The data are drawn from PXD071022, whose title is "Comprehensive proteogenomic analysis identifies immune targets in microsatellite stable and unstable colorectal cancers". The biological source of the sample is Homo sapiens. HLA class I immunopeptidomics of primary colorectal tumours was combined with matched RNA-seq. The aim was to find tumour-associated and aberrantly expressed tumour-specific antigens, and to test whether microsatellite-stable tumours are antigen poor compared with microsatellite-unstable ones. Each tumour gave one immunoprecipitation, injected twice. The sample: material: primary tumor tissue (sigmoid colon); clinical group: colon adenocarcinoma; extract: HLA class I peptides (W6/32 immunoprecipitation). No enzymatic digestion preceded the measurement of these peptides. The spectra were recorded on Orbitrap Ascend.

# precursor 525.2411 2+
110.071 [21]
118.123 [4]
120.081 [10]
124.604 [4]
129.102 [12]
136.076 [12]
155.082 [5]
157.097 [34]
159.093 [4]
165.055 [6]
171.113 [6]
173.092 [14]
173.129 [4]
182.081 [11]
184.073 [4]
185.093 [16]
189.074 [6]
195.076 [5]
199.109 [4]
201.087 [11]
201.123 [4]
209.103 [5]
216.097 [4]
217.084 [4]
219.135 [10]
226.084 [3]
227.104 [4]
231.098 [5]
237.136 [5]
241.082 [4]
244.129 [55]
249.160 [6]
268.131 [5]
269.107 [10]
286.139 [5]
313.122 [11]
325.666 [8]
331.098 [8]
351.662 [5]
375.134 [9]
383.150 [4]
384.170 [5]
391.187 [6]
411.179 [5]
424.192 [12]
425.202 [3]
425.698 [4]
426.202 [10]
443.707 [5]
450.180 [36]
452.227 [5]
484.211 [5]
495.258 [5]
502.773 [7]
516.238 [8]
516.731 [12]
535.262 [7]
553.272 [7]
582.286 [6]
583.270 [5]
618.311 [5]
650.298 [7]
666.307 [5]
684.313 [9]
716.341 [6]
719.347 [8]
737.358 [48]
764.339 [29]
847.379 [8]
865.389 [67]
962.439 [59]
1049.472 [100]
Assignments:
H immonium 110.071
Y immonium 136.076
a2 157.097
int(PT-CO) 171.113
int(TV-CO) 173.129
y1 182.081
b2 185.093
int(PT) 199.109
int(TV) 201.123
int(TN) 216.097
int(VH) 237.136
b3-H2O 268.131
int(HM) 269.107
b3 286.139
y2 313.122
y7-H2O^2 424.192
b8-H2O^2 425.698
y3 450.180
int(NTVH) 452.227
precursor-H2O^2 516.238
precursor-NH3^2 516.731
b6-H2O 582.286
b6-NH3 583.270
y5 650.298
b7-H2O 719.347
b7 737.358
y6 764.339
y7-H2O 847.379
y7 865.389
y8 962.439
precursor 1049.472
Potential peptides: {"SPTNTVHMY": "99%"}
PTMs: none
Precursor mass error: +2.7 ppm
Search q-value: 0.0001
Protein match: Ubiquitin carboxyl-terminal hydrolase 8 (USP8, P40818)
Protein positions: 671-679
Order not fixed by the main ion series: T5-V6